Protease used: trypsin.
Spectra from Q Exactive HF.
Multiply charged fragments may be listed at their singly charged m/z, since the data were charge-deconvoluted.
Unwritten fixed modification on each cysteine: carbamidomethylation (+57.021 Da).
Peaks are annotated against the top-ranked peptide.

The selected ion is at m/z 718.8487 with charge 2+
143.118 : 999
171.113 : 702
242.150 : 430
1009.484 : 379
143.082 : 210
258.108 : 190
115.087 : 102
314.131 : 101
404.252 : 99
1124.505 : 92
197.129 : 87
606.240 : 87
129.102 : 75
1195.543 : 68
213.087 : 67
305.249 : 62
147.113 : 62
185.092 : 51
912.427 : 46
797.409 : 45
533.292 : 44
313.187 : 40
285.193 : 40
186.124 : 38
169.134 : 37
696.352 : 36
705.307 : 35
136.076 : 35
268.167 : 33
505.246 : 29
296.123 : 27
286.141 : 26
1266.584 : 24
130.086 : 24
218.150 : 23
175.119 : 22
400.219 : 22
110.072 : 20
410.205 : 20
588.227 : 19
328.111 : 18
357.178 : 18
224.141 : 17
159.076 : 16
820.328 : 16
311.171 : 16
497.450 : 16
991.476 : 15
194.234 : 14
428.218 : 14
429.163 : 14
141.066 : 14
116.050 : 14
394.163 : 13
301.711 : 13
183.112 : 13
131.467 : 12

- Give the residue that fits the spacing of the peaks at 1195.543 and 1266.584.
  Observed 71.041, residue mass 71.037, matched to alanine (A).

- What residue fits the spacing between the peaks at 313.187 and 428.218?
  The residue matching the gap of 115.031 is aspartate (D), residue mass 115.027.

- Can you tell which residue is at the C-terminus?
  That is lysine (K).

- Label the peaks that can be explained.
  147.11  y1+
218.15  y2+
404.25  y4+
533.29  y5+
696.35  y6+
797.41  y7+
912.43  y8+
1009.48  y9+
505.25  y9++
1124.51  y10+
1195.54  y11+
1266.58  y12+
171.11  b2+
242.15  b3+
313.19  b4+
428.22  b5+
129.10  y1-H2O+
130.09  y1-NH3+
991.48  y9-H2O+
224.14  b3-H2O+
410.21  b5-H2O+
143.12  a2+
285.19  a4+
400.22  a5+
115.09  internal AA-CO
141.07  internal SA-H2O
143.08  internal AA
159.08  internal SA
185.09  internal DP-CO
213.09  internal DP
258.11  internal AAD
394.16  internal TYE
429.16  internal DPDT
606.24  internal PDTYE
705.31  internal PDTYEV
136.08  imm. Y

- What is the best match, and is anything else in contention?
  GIAADPDTYEVSAK (confidence 99%)